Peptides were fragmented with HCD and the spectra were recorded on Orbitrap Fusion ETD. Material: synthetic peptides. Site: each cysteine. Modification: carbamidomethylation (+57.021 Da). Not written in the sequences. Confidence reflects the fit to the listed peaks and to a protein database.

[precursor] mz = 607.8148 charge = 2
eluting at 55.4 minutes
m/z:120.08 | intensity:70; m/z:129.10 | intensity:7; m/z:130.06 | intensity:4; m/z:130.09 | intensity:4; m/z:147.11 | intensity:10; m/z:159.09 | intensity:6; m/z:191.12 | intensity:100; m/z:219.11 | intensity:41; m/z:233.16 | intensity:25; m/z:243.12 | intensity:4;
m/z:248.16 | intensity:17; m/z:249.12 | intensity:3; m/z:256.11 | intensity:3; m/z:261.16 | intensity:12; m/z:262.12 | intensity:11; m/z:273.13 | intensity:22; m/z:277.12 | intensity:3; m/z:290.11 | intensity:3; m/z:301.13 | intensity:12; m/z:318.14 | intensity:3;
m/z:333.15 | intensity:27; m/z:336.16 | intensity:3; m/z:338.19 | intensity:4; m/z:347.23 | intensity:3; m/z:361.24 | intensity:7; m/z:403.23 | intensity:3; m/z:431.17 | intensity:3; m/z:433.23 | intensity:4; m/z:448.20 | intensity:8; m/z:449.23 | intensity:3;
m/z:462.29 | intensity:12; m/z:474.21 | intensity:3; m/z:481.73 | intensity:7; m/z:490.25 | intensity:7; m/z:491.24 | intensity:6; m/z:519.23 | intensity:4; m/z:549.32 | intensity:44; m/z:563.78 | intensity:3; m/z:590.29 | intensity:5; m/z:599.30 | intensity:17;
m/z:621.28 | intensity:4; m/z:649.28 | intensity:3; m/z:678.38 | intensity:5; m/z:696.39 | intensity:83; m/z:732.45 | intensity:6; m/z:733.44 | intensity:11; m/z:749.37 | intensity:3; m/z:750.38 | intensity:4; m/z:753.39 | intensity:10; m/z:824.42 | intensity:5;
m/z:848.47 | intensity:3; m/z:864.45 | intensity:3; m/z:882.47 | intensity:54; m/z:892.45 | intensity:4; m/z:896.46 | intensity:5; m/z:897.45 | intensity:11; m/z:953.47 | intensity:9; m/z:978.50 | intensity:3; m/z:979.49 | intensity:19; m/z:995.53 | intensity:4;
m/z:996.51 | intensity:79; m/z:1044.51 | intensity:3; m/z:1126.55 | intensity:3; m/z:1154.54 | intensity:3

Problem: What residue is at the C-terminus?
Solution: Lysine [K].

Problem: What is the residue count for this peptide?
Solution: 10 amino acid residues.

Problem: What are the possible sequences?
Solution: AFNWFSTLTK
Reliability: 99%
Could also be: nothing close

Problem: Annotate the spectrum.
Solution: imm. F = 120.08 | y1-H2O+ = 129.10 | y1-NH3+ = 130.09 | y1+ = 147.11 | imm. W = 159.09 | a2+ = 191.12 | b2+ = 219.11 | y2+ = 248.16 | FN internal = 262.12 | NW-CO internal = 273.13 | NW internal = 301.13 | FST-H2O internal = 318.14 | b3+ = 333.15 | FST internal = 336.16 | y3+ = 361.24 | y7-NH3++ = 433.23 | FNW internal = 448.20 | FSTL internal = 449.23 | y4+ = 462.29 | y8-NH3++ = 490.25 | a4+ = 491.24 | b4+ = 519.23 | y5+ = 549.32 | y9-NH3++ = 563.78 | parent-NH3++ = 599.30 | b5-NH3+ = 649.28 | y6-H2O+ = 678.38 | y6+ = 696.39 | y7+ = 882.47 | y8-H2O+ = 978.50 | y8-NH3+ = 979.49 | y8+ = 996.51 | y9-NH3+ = 1126.55

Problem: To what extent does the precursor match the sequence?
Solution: Since the calculated m/z is 607.8139, the error works out to +1.6 ppm.

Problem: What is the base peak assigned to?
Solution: The ion a2+ gives the peak at m/z 191.12; it corresponds to the first 2 residues (AF), charge 1+, minus CO.

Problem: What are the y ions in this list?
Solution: y1, y2, y3, y4, y5, y6, y7 and y8.

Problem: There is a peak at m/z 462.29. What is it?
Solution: That peak, m/z 462.29, is y4+: the last 4 residues (TLTK), charge 1+.